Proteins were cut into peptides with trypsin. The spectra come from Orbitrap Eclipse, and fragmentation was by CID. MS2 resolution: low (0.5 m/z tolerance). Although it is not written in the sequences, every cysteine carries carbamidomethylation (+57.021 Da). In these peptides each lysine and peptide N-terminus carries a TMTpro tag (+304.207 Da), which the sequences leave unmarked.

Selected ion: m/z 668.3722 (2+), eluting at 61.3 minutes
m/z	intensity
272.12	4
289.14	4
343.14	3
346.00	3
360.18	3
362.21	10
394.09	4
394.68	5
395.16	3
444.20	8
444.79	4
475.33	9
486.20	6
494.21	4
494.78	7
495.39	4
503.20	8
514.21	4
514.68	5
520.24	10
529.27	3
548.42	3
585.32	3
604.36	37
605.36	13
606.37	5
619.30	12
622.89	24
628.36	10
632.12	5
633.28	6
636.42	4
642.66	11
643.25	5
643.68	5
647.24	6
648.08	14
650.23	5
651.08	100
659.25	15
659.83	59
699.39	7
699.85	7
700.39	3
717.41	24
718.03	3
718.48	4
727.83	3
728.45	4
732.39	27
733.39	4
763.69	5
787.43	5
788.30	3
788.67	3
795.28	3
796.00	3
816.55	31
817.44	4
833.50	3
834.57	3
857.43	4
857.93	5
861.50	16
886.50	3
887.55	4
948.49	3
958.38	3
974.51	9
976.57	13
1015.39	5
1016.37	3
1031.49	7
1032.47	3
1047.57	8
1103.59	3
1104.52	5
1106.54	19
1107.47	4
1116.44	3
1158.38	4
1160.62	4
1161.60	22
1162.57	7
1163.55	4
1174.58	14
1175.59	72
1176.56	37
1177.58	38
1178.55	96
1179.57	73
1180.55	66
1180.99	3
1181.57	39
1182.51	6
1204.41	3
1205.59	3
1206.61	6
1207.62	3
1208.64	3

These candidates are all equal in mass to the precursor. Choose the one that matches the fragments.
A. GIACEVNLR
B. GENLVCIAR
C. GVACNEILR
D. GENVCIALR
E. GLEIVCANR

E = GLEIVCANR. Matching the b and y ions to the spectrum gives 5 for A, 6 for B, 3 for C, 5 for D and 15 for E.

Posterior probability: 99%
Peak annotations: y2 = 289.14, y3 = 360.18, y4 = 520.24, y5 = 619.30, y6 = 732.39, y7 = 861.50, y8 = 974.51, b1 = 362.21, b2 = 475.33, b3 = 604.36, b4 = 717.41, b5 = 816.55, b6 = 976.57, b7 = 1047.57, b8 = 1161.60, y2-NH3 = 272.12, y3-NH3 = 343.14, y4-NH3 = 503.20, b4-H2O = 699.39, prec-H2O^2 = 659.83, b3 13C = 605.36, y6 13C = 733.39, b5 13C = 817.44, b8 13C = 1162.57